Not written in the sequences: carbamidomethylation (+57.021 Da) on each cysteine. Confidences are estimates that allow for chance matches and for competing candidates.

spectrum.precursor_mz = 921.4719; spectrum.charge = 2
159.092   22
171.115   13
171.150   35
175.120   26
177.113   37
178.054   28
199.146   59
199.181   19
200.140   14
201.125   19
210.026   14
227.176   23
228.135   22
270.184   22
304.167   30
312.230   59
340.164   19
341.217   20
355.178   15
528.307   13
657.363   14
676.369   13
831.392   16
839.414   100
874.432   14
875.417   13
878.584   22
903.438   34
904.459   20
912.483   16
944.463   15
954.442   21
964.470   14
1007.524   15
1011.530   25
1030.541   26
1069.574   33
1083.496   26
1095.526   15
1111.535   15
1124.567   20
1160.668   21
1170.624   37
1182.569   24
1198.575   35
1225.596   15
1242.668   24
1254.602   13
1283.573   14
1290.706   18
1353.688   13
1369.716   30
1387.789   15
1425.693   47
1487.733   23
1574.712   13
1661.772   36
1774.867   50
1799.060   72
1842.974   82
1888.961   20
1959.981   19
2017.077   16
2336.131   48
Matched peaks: y1 = 175.120, y8 = 964.470, y9 = 1111.535, y10 = 1198.575, y13 = 1425.693, b2 = 304.167, b9 = 1007.524, precursor-H2O++ = 912.483
Likeliest peptide: [+43.0058]-LFIGGLSFETTEESLR (prob. 35%)

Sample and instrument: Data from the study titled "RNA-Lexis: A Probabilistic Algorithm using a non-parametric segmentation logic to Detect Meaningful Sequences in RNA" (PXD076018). Biological source: Homo sapiens. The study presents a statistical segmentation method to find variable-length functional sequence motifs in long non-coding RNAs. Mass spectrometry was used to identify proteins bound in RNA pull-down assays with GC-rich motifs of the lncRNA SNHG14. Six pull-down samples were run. Proteins were proteolysed with trypsin. Source instrument: Orbitrap Exploris 480. Processing: isotope clusters collapsed and converted to charge 1; other peaks left as measured.